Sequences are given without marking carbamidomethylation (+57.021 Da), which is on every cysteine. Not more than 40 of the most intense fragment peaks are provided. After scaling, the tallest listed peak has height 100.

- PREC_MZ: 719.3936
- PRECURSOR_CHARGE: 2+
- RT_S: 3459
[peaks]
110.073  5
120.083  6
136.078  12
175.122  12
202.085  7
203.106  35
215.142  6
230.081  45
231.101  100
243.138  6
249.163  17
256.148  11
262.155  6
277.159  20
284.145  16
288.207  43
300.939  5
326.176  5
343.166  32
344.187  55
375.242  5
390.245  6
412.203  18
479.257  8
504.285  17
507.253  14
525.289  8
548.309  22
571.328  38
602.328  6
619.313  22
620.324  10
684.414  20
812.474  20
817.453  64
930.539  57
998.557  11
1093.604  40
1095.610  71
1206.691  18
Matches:
1. NDLPWQLPADLR, probability 0.90
Mods: none; Formula: C65H100N18O19; Precursor mass error: +21.8 ppm; Bonds covered: 8 of 11; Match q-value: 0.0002; Organism: Brochothrix thermosphacta
Annotated peaks: 175.122 = y1+, 288.207 = y2+, 571.328 = y5+, 684.414 = y6+, 812.474 = y7+, 998.557 = y8+, 1095.610 = y9+, 548.309 = y9++, 230.081 = b2+, 343.166 = b3+, 202.085 = a2+, 326.176 = DLP internal, 412.203 = PWQ internal, 525.289 = LPWQ internal
Apparently also in the isolation window: TELYLVVDEISR/2 at m/z 718.89, with 231.101 = b2+, 262.155 = y2+, 344.187 = b3+, 375.242 = y3+, 504.285 = y4+, 507.253 = b4+, 619.313 = y5+, 817.453 = y7+, 930.539 = y8+, 1093.604 = y9+, 1206.691 = y10+

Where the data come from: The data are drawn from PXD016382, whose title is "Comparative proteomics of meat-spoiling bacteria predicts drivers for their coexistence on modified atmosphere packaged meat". Recorded for this sample: material: bacterial cells; medium: meat simulation medium; time: exponential growth phase. Protease for the digest: trypsin. Acquisition: HCD on Q Exactive HF-X.